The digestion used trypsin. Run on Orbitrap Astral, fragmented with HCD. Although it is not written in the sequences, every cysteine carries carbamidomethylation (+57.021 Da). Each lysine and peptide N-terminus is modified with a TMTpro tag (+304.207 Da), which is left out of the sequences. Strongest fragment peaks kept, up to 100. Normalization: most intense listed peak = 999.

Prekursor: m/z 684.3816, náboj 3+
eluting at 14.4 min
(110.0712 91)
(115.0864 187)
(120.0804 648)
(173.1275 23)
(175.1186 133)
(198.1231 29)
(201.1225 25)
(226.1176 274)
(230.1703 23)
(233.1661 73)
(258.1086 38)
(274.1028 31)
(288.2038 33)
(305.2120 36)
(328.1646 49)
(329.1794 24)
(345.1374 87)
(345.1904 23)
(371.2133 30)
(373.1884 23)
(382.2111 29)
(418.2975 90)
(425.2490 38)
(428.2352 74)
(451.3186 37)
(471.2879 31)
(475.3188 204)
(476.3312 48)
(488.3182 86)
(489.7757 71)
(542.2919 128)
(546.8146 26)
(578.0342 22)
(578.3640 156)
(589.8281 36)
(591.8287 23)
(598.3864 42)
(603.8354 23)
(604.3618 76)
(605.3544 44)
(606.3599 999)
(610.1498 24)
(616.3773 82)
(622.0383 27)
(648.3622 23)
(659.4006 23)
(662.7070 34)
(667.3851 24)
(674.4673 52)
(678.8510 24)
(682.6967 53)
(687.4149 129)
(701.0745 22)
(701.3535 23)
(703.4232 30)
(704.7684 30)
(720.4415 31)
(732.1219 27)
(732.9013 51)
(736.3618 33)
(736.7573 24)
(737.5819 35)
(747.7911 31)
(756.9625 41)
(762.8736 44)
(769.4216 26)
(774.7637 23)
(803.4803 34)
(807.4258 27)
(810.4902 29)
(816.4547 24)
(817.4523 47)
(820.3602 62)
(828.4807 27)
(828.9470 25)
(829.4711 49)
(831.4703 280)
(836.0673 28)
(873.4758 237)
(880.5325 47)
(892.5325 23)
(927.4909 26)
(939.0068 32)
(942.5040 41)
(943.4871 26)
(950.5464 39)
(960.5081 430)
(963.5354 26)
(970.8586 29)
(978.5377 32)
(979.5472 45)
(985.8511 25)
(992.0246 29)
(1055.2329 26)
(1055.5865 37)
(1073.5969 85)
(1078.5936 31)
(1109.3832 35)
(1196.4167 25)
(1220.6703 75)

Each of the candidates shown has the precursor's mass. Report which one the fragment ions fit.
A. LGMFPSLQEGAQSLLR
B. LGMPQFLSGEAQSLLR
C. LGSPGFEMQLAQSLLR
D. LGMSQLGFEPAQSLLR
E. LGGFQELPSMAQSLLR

LGMPQFLSGEAQSLLR, labeled B. Matched ions (b and y): 9 for A, 15 for B, 8 for C, 8 for D and 7 for E.

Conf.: near certain
Peak labels: 120.0804 [imm. F]; 173.1275 [internal-LS-CO]; 175.1186 [y1]; 198.1231 [internal-PQ-CO]; 201.1225 [internal-LS]; 226.1176 [internal-PQ]; 258.1086 [internal-GEA]; 274.1028 [internal-SGE]; 288.2038 [y2]; 305.2120 [cleaved tag]; 329.1794 [internal-QSL]; 345.1374 [internal-SGEA]; 373.1884 [internal-PQF]; 418.2975 [b1]; 428.2352 [y8-H2O^2]; 471.2879 [y4-NH3]; 475.3188 [b2]; 488.3182 [y4]; 578.3640 [a3]; 606.3599 [b3]; 616.3773 [y5]; 687.4149 [y6]; 803.4803 [a5]; 816.4547 [y7]; 831.4703 [b5]; 873.4758 [y8]; 942.5040 [y9-H2O]; 943.4871 [y9-NH3]; 950.5464 [a6]; 960.5081 [y9]; 978.5377 [b6]; 1055.5865 [y10-H2O]; 1073.5969 [y10]; 1220.6703 [y11]